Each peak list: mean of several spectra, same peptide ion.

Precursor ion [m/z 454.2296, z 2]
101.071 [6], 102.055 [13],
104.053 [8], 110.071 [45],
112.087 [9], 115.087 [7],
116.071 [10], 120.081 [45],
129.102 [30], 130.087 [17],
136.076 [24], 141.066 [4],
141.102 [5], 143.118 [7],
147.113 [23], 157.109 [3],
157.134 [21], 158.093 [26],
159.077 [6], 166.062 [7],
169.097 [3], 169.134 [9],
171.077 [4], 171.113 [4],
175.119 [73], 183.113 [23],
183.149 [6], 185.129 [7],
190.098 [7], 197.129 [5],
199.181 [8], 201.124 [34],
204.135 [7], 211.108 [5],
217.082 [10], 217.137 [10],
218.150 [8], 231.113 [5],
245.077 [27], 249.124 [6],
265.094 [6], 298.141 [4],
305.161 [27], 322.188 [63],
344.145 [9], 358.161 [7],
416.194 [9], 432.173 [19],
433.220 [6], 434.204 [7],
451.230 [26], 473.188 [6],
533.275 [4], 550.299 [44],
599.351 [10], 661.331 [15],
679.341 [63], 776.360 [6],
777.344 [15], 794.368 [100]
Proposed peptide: LN[+0.9840]EVEFR (99%)
Mods: deamidation on N2; Chemical formula: C40H62N10O14; Theoretical neutral mass: 906.4447 Da; Source protein: Phenylalanine--tRNA ligase beta subunit (pheT, P07395); Stretches of unproven order: none
Fragment assignments:
| m/z | ion |
|---|---|
| 102.055 | immonium E |
| 112.087 | immonium R-NH3 |
| 120.081 | immonium F |
| 157.109 | y1-H2O |
| 158.093 | y1-NH3 |
| 175.119 | y1 |
| 201.124 | a2 |
| 211.108 | b2-H2O |
| 217.082 | internal N[+0.9840]E-CO |
| 245.077 | internal N[+0.9840]E |
| 305.161 | y2-NH3 |
| 322.188 | y2 |
| 344.145 | internal N[+0.9840]EV |
| 358.161 | b3 |
| 433.220 | y3-H2O |
| 434.204 | y3-NH3 |
| 451.230 | y3 |
| 473.188 | internal N[+0.9840]EVE |
| 533.275 | y4-NH3 |
| 550.299 | y4 |
| 661.331 | y5-H2O |
| 679.341 | y5 |
| 776.360 | y6-H2O |
| 777.344 | y6-NH3 |
| 794.368 | y6 |

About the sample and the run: In terms of species, the sample is from Escherichia coli. MS/MS fragmentation: HCD.